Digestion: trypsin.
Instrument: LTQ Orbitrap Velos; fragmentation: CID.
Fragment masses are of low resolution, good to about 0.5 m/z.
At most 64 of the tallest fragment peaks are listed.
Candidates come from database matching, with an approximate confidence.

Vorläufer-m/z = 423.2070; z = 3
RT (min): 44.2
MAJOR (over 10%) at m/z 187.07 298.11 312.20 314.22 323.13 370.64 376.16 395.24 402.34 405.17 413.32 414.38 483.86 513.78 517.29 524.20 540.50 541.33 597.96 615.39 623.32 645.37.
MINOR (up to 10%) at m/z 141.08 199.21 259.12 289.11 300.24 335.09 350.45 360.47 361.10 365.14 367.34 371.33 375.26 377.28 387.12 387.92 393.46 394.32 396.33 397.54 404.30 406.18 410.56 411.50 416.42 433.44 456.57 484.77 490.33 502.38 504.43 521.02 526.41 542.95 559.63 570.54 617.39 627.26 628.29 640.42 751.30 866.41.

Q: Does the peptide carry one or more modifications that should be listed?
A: No, none to report.

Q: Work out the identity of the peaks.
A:
ion	m/z
y4++	259.12
y2	289.11
b5++	312.20
y5-H2O++	314.22
y5++	323.13
b6-H2O++	367.34
b6++	376.16
y3	402.34
b8++	490.33
y4	517.29
b4	524.20
b5	623.32
y5-NH3	628.29
y5	645.37
b6	751.30
b7	866.41

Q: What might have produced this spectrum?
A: FFNDVQDLNR
Est. probability: 99%

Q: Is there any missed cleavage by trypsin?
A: The peptide contains none.

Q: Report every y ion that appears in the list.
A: y2, y3, y4 and y5.

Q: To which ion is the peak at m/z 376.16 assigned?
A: You are looking at b6++ at m/z 376.16, which corresponds to the first 6 residues (FFNDVQ), charge 2+.

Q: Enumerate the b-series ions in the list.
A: b4, b5, b6, b7 and b8.